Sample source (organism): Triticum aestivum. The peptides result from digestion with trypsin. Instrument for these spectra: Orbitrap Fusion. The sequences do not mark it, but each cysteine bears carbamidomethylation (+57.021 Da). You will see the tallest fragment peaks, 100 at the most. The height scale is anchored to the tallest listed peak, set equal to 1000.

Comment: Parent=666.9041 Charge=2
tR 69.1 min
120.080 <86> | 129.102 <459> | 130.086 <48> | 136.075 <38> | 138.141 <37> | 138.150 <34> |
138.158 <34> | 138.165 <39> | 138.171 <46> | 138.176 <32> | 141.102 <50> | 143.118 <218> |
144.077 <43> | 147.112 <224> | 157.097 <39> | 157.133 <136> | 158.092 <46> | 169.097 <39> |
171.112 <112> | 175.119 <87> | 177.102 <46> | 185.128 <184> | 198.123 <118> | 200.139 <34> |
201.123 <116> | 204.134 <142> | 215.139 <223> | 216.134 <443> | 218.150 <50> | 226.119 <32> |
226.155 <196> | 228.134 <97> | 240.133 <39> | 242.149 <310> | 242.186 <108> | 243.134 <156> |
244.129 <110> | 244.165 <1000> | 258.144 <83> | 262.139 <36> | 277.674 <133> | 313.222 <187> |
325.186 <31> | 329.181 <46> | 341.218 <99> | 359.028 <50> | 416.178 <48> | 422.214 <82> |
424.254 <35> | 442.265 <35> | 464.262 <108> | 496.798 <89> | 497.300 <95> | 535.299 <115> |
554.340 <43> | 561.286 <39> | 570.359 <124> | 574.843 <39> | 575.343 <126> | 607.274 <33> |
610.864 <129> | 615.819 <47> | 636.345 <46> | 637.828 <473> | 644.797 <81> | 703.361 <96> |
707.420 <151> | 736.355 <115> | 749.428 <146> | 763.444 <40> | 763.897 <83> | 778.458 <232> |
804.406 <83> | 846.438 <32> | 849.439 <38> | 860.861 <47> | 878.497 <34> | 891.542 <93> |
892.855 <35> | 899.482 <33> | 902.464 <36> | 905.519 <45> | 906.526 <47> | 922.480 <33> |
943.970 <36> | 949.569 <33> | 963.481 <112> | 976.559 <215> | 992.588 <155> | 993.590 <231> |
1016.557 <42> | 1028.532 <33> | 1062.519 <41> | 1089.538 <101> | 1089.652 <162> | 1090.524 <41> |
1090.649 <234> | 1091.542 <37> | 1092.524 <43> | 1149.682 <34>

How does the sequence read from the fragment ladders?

At charge 2+, a precursor m/z of 666.9041 gives a neutral mass of 1331.794 Da.

The y ions, taken from the C-terminus, build up from water plus a proton (19.018):
y1 147.112: +128.094 = K
y2 244.165: +97.053 = P
y ion 570.359: +326.194 = an unread stretch
y ion 707.420: +137.061 = H
y ion 778.458: +71.038 = A
y ion 891.542: +113.084 = L/I
y ion 992.588: +101.046 = T
Step from the last y ion to MH+: 340.21 = an unread stretch

b ions, from the N-terminus, starting at a proton (1.007):
b2 185.128: +184.121 = possibly A + L/I (order not shown)
b3 242.149: +57.021 = G
b4 341.218: +99.069 = V
b5 442.265: +101.047 = T
b ion 763.444: +321.179 = an unread stretch
b ion 976.559: +213.115 = possibly G + R, or N + V (order not shown)
b ion 1089.652: +113.093 = L/I
From the final b ion to the full peptide (MH+, water subtracted): 225.14 = possibly K + P (order not shown)

Sequence with mass gaps: [184.121]GVTLAH[213.115]LPK. L stands for leucine or isoleucine, which have the same mass.

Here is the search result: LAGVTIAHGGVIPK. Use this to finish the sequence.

Gap 184.121 -> LA (184.121)
Gap 213.115 -> GGV (213.111)
The whole peptide comes to 1331.793 Da, against 1331.794 measured.

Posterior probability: 0.99
Ion assignments: y2 at 244.17; y1-H2O at 129.10; b3 at 242.15; y8 at 778.46; y1 at 147.11; b11 at 976.56; y2-H2O at 226.16; a4 at 313.22; b2 at 185.13; b12 at 1089.65; y10 at 992.59; y7 at 707.42; a2 at 157.13; y6 at 570.36; b4 at 341.22; internal AGV at 228.13; y10++ iso1 at 497.30; y9 at 891.54; y10++ at 496.80; internal GVT at 258.14; y1-NH3 at 130.09; internal AGVT at 329.18; b8 at 763.44; internal GVT-H2O at 240.13; y12++ at 574.84; b5-H2O at 424.25; b5 at 442.27